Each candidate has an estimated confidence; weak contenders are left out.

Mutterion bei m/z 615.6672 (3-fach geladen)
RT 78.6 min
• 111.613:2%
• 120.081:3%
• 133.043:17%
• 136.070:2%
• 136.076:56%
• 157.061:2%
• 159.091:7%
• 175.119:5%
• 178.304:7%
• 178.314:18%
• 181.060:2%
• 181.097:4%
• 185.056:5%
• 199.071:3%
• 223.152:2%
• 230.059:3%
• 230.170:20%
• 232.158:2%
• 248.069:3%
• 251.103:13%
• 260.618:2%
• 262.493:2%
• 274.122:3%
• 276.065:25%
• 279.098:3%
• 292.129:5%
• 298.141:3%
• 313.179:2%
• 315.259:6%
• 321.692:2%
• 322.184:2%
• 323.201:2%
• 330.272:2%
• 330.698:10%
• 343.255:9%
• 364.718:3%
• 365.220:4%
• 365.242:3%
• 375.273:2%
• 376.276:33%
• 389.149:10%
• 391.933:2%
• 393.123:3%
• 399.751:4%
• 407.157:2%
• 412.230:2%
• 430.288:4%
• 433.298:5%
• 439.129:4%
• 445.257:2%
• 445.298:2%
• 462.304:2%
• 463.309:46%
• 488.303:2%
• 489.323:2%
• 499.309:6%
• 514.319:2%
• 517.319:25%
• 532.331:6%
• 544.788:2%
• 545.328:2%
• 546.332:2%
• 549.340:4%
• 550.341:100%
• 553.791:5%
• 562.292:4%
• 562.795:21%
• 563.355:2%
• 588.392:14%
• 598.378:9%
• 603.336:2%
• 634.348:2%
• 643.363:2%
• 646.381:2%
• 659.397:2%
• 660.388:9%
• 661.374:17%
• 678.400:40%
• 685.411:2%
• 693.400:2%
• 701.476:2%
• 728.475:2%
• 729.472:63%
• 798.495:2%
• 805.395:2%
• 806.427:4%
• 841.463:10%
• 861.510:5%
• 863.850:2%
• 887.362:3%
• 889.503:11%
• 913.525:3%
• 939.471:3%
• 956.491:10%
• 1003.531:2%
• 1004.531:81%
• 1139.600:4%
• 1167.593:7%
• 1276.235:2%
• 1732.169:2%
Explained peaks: 376.276 [y1 +K[TMT6plex]]; 463.309 [y2 +S]; 232.158 [y2++]; 550.341 [y3 +S]; 678.400 [y4 +Q]; 841.463 [y5 +Y]; 956.491 [y6 +D]; 343.255 [b1 +[TMT6plex]-I]; 430.288 [b2 +S]; 517.319 [b3 +S]; 729.472 [b5 +VL]; 889.503 [b6 +C[Carbamidomethyl]]; 1004.531 [b7 +D]; 1167.593 [b8 +Y]; 445.298 [y2-H2O]; 223.152 [y2-H2O++]; 532.331 [y3-H2O]; 660.388 [y4-H2O]; 661.374 [y4-NH3]; 330.698 [y4-H2O++]; 412.230 [y5-H2O++]; 939.471 [y6-NH3]; 499.309 [b3-H2O]; 598.378 [b4-H2O]; 315.259 [a1]; 489.323 [a3]; 701.476 [a5]; 861.510 [a6]; 1139.600 [a8]; 248.069 [int(C[Carbamidomethyl]D-CO)]; 251.103 [int(DY-CO)]; 274.122 [int(LC[Carbamidomethyl])]; 276.065 [int(C[Carbamidomethyl]D)]; 279.098 [int(DY)]; 292.129 [int(YQ)]; 389.149 [int(LC[Carbamidomethyl]D)]; 407.157 [int(DYQ)]; 439.129 [int(C[Carbamidomethyl]DY)]; 133.043 [imm(C(cam))]; 136.076 [imm(Y)]; 230.170 [tag ion]
Call: [TMT6plex]-ISSVLC[Carbamidomethyl]DYQSSK[TMT6plex] (confidence 0.99)
Chemical formula: C74[13C]8H135N17[15N]2O26S
Theoretical neutral mass: 1843.9755 Da
Residues whose order the peaks leave open: V4-L5

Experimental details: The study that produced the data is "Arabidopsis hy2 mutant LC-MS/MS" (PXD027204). The sample was obtained from Arabidopsis thaliana. The protein sample was treated with trypsin for digestion. Recorded with HCD fragmentation (instrument: Orbitrap Fusion Lumos).